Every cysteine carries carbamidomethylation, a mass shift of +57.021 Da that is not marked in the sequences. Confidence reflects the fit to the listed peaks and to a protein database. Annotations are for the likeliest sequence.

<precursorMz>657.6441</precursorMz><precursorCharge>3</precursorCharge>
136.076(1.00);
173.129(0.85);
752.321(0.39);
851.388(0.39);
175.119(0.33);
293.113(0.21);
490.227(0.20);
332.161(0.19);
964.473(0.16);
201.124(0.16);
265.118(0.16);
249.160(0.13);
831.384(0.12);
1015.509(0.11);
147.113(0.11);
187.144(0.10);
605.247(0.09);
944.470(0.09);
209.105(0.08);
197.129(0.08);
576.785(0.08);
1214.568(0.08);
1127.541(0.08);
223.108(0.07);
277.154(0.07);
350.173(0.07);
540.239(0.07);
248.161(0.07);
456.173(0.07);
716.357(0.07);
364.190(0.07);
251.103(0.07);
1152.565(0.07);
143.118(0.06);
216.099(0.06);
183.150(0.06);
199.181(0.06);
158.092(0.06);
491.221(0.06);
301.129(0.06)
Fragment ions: imm Y (136.076) | y1 (147.113) | a2 (173.129) | b2 (201.124) | internal-HA (209.105) | y2 (248.161) | internal-IY-CO (249.160) | internal-YE-CO (265.118) | internal-IY (277.154) | internal-YE (293.113) | internal-YH (301.129) | y6-NH3++ (350.173) | b3 (364.190) | internal-YEY (456.173) | y10++ (576.785) | y6 (716.357) | y7 (831.384) | y8 (944.470) | y9 (1015.509) | y10 (1152.565)
Best candidate: SIYEYYHALDSDH[+15.9949]LTK, probability 70%
Observed mass: 1969.910 Da

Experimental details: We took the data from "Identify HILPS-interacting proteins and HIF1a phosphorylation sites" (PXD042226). Organism of origin: Homo sapiens. The sample: material: in vitro kinase reaction (recombinant GST-HIF1a); treatment: kinase: PLK1 T210D (active). Digestion enzyme: trypsin. Fragmentation was carried out by HCD, with Q Exactive as the instrument.